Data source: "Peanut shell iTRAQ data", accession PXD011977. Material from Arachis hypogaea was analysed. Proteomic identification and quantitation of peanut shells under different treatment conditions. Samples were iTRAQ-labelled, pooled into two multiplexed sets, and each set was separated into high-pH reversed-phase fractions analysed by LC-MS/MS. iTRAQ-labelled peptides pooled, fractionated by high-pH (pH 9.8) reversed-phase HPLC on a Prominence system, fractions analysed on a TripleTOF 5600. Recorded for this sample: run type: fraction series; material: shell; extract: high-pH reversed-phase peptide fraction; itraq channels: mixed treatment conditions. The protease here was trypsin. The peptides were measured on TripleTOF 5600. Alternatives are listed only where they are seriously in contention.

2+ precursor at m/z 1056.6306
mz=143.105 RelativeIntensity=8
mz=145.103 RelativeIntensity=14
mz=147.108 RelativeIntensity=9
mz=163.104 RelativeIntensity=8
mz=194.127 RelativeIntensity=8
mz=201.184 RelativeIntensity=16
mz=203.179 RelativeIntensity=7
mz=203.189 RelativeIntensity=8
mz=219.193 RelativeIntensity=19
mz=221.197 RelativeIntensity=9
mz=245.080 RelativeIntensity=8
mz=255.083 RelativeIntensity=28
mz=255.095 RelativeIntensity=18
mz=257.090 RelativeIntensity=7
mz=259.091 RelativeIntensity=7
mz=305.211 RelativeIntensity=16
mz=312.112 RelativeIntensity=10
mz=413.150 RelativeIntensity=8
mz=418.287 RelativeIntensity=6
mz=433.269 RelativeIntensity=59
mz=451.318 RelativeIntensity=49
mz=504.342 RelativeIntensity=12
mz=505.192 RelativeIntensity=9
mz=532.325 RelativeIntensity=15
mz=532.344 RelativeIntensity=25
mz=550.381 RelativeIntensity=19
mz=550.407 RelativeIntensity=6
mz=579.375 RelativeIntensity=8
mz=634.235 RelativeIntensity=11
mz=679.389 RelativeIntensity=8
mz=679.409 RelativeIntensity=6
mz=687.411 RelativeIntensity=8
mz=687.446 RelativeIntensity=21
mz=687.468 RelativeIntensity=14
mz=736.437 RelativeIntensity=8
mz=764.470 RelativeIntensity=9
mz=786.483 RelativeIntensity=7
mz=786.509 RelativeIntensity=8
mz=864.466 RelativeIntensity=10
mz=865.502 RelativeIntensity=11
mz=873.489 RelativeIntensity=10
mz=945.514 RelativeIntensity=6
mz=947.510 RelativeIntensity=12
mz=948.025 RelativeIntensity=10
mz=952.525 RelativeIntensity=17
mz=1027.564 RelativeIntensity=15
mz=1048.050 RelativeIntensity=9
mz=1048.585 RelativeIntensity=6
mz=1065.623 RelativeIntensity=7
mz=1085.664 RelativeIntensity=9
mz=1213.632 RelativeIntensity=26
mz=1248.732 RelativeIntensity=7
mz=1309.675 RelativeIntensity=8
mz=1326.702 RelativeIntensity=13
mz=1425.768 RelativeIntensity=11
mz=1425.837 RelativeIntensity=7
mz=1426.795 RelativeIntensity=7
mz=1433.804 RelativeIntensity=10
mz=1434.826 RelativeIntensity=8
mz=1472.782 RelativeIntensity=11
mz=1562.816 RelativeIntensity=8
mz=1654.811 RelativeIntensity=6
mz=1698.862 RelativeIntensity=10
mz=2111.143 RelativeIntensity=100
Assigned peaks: 451.32 (y1 +K(itraq8)), 550.38 (y2 +V), 687.45 (y3 +H), 786.51 (y4 +V), 1085.66 (y7 +GEL), 1248.73 (y8 +Y), 1433.80 (y10 +GQ), 433.27 (b1 +(itraq8)-Q), 532.34 (b2 +V), 679.41 (b3 +F), 736.44 (b4 +G), 1027.56 (b6 +QY), 1213.63 (b8 +GE), 1326.70 (b9 +L), 1425.77 (b10 +V), 1562.82 (b11 +H), 1309.68 (b9-NH3), 504.34 (a2), 305.21 (whole tag)
Peptide: (itraq8)-QVFGQYGELVHVK(itraq8), probability 99%
Modified residues: an iTRAQ 8-plex tag on the N-terminus and an iTRAQ 8-plex tag on K13; Chemical formula: C84[13C]14H154N24[15N]2O25; Theoretical neutral mass: 2111.1989 Da; Precursor error: +22.6 ppm; Explained intensity: 38%; Cleavages seen: 11 of 12; Neutral mass: 2111.247 Da; Residues the ladder does not order: G7-E8